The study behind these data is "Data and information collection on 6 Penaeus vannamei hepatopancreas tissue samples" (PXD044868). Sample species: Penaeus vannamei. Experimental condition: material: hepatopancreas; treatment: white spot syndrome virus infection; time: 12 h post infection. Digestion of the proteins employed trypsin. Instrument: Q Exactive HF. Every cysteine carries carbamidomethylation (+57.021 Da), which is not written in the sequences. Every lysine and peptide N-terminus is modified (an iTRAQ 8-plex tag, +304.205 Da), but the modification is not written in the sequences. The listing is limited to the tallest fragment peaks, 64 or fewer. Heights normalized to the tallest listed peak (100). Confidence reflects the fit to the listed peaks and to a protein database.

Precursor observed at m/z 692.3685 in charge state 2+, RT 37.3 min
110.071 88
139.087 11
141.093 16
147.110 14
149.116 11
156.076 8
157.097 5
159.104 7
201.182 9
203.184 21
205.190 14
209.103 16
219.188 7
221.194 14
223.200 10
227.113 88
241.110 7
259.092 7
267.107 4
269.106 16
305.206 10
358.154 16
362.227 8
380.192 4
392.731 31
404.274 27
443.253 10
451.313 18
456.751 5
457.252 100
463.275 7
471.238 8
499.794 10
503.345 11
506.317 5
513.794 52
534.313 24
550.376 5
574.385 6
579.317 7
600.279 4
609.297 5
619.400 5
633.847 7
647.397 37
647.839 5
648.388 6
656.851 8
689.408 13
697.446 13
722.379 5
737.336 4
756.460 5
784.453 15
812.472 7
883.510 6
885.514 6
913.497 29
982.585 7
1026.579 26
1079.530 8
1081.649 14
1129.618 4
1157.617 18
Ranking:
- GTAIHELMHA [0.99]
Modified residues: only the fixed ones | Elemental formula: C53[13C]7H98N17[15N]O17S | Explained intensity: 64% | Taxon: Penaeus vannamei | Neutral mass: 1382.722 Da | Peptide ends: one end was not made by the enzyme | Order not fixed by the main ion series: none
Explained peaks:
457.252,b6(2+)
110.071,imm H
227.113,y2
513.794,b7(2+)
647.397,b4
392.731,b5(2+)
913.497,b6
1026.579,b7
534.313,b3
1157.617,b8
209.103,y2-H2O
358.154,y3
269.106,int MH
784.453,b5
471.238,y4
362.227,b1
463.275,b2
241.110,int MH-CO
579.317,b8(2+)
619.400,a4
756.460,a5
647.839,b9(2+)
506.317,a3
267.107,int HE
600.279,y5
1129.618,a8
380.192,int IHE
737.336,y6